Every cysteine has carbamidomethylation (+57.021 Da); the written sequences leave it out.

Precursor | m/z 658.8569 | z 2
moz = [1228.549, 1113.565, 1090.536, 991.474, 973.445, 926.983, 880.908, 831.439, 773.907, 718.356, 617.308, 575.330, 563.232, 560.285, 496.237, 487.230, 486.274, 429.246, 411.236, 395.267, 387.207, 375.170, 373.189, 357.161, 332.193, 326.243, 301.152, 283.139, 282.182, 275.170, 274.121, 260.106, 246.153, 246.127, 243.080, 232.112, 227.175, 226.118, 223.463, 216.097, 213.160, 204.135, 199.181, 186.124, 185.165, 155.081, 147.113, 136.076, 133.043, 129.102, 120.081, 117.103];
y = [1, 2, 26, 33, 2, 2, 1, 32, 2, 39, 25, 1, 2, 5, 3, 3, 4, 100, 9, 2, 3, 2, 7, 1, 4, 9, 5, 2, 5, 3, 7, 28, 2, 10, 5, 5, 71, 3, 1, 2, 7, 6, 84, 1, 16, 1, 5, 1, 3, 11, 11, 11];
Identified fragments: y1 at 147.113, y2 at 204.135, y3 at 275.170, y4 at 332.193, y5 at 429.246, y6 at 560.285, y7 at 617.308, y8 at 718.356, y9 at 831.439, y10 at 991.474, y10(2+) at 496.237, y11 at 1090.536, b2 at 227.175, b3 at 326.243, b4 at 486.274, y1-H2O at 129.102, y2-H2O at 186.124, y10-H2O(2+) at 487.230, a2 at 199.181, internal PG at 155.081, internal IV-CO at 185.165, internal IV at 213.160, internal PGA at 226.118, internal VC-CO at 232.112, internal CL-CO at 246.127, internal VC at 260.106, internal CL at 274.121, internal PGAG at 283.139, internal MPGA at 357.161, internal IVC at 373.189, internal CLT at 375.170, imm(C(cam)) at 133.043
Leading candidate: LIVCLTGMPGAGK (confidence 99%)
Modified residues: only the fixed ones | Formula: C57H101N15O16S2 | Theoretical neutral mass: 1315.6992 Da | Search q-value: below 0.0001 | Protein match: Putative dephospho-CoA kinase, CoaE (NVIE_025120, A0A060HTJ2) | Organism: Nitrososphaera viennensis | Neutral mass: 1315.699 Da | Order not fixed by the main ion series: none

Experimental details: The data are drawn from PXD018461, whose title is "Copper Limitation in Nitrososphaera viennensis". Sample: Nitrososphaera viennensis EN76. Conditions of this sample: strain: EN76; material: cells; treatment: copper limitation (TETA chelator); time: 13 days; extract: TRIzol protein extract. The digesting enzyme was trypsin. The spectra were recorded on Q Exactive Plus. These are deconvoluted peaks, so an ion of higher charge, the precursor included, can appear at its 1+ m/z.